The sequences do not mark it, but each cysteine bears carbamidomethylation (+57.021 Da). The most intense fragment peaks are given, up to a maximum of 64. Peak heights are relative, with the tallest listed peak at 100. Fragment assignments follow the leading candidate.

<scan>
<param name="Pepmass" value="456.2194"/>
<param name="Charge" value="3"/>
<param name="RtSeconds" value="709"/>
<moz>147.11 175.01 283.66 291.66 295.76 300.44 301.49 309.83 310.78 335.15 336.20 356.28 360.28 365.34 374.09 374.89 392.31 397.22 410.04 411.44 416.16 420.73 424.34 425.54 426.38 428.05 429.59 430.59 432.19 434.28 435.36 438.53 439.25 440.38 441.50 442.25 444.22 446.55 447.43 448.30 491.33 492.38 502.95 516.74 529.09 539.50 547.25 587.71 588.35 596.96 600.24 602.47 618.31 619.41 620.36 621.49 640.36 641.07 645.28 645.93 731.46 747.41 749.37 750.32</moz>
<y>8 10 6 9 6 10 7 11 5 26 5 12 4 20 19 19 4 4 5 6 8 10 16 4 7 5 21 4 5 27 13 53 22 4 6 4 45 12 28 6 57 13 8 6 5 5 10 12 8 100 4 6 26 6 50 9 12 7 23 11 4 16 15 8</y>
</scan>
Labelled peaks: 147.11 y1, 335.15 y3, 434.28 y4, 491.33 y5, 620.36 y6, 749.37 y7, 539.50 y10^2, 596.96 y11^2, 640.36 y12^2, 175.01 b2, 547.25 b5, 618.31 b6, 309.83 b6^2, 747.41 b7, 438.53 b8^2, 516.74 b10^2, 365.34 b7-H2O^2, 492.38 y5+i, 619.41 b6+i, 621.49 y6+i, 750.32 y7+i
Best candidate: SSDRTAEEGVSTK
P(correct): 0.99
Calculated mass: 1365.6372 Da | Precursor error: -0.6 ppm | Bonds covered: 10 of 12 | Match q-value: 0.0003 | Source protein: FMN-dependent NADH:quinone oxidoreductase 1 (azoR1, O35022) | Residues: 9-21 | Organism: Bacillus subtilis | Observed mass: 1365.636 Da | Order not fixed by the main ion series: R4-T5, S11-T12

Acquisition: The sample was prepared from Bacillus subtilis subsp. subtilis str. 168. The protease used was trypsin. The peptide ions were fragmented by CID. Low-resolution MS/MS; allow 0.5 m/z on fragment masses.